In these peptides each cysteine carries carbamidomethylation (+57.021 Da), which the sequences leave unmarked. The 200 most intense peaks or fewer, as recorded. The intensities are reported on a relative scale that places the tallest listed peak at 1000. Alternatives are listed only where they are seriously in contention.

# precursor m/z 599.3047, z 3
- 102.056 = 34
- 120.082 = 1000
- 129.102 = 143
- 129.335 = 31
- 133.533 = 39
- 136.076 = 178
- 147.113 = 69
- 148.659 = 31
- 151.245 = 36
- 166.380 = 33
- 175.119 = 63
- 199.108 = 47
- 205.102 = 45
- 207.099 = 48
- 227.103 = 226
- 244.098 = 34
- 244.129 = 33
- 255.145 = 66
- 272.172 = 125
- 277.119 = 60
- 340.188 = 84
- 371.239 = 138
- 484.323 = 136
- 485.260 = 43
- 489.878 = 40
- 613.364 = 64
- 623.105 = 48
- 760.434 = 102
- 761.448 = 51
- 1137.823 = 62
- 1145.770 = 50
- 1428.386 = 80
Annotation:
- E immonium, 102.056
- F immonium, 120.082
- y1, 175.119
- int. PE-CO, 199.108
- int. PE, 227.103
- y2-NH3, 255.145
- y2, 272.172
- int. FE, 277.119
- int. PEI, 340.188
- y3, 371.239
- y4, 484.323
- y5, 613.364
- y6, 760.434
Best hit: FDPEITDAFFEIVPR
Confidence: 90%
Other contenders: -
Mods: none; Cleavages seen: 6 of 14; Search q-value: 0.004; Source protein: HD-GYP domain-containing protein (HMPREF9195_00955, A0AA87TF75); Location: 390-404

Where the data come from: Comparative genomics of bovine digital dermatitis treponemes, human treponemes and a bovine gastrointestinal treponeme, supported by shotgun proteomics of the sequenced strains grown in routine culture. Proteomes were used to confirm expression of genes unique to bovine strains, such as the phosphate utilisation cluster and the mannuronic acid sugar pathway. Experimental condition: material: cell pellet. enzyme=trypsin. The measurements were made on Q Exactive.